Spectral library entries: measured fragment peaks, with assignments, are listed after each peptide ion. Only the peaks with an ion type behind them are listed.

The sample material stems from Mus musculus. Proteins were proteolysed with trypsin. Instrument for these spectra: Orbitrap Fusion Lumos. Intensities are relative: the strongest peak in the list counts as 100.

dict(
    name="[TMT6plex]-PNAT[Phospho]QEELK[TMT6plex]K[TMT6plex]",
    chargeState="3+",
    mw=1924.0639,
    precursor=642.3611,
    data={230.170: (100, "intact tag"), 367.270: (6, "y2++"), 376.276: (40, "y1"), 423.812: (24, "y3++"), 488.334: (18, "y4++"), 552.855: (17, "y5++"), 553.357: (19, "y5++ iso1"), 636.358: (11, "p-H2O+++"), 636.693: (24, "p-NH3+++"), 733.534: (10, "y2"), 775.404: (13, "b9++"), 775.905: (19, "b9++ iso1"), 821.373: (24, "b5"), 846.617: (7, "y3"), 950.413: (15, "b6"), 1051.466: (5, "a7"), 1079.458: (20, "b7"), 1192.542: (7, "b8")}
)
ID confidence: 98%